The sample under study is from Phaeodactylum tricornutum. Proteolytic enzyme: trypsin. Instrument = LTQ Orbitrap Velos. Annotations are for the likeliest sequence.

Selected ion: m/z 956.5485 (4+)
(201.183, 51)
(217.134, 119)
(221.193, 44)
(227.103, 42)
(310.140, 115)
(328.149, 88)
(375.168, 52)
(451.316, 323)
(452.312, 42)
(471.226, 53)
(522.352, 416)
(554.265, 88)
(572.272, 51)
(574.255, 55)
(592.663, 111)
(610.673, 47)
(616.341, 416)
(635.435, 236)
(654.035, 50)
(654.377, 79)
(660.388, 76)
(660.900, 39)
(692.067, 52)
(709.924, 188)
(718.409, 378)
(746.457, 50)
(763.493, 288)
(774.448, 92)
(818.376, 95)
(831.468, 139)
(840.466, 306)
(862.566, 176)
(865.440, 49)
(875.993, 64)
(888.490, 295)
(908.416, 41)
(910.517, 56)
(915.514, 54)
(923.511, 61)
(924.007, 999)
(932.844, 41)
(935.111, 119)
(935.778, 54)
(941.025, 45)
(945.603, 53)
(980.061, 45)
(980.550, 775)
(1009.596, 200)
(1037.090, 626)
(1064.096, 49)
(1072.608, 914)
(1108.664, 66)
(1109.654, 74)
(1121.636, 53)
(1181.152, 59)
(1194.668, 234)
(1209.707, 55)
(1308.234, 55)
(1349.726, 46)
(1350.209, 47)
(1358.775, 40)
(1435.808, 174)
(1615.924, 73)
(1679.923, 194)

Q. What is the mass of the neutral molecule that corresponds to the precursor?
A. The calculation (m/z − 1.00728) × 4 returns 3822.165 Da.

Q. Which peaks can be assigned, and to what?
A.
451.32  y1
522.35  y2
635.44  y3
763.49  y4
862.57  y5
1009.60  y6
1108.66  y7
1209.71  y8
1435.81  y10
718.41  y10 2+
1679.92  y12
840.47  y12 2+
875.99  y13 2+
660.39  b9 2+
709.92  b10 2+
774.45  b11 2+
831.47  b12 2+
888.49  b13 2+
924.01  b14 2+
980.55  b15 2+
1037.09  b16 2+
1072.61  b17 2+
1194.67  b19 2+
945.60  y6-CH4SO
1615.92  y12-CH4SO
923.51  y14-H2O 2+
980.06  y15-H2O 2+
1064.10  b17-NH3 2+
1349.73  b22-NH3 2+
227.10  internal-PE
310.14  internal-PET-H2O
328.15  internal-PET
375.17  internal-M[Oxidation]VQ
572.27  internal-PFPET
574.26  internal-PETVM[Oxidation]

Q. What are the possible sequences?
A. [iTRAQ8plex]-FFGRPVTPIVENNAILAPFPETVM[Oxidation]VQLAK[iTRAQ8plex], probable

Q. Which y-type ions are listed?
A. y1, y2, y3, y4, y5, y6, y7, y8, y10, y12 and y13.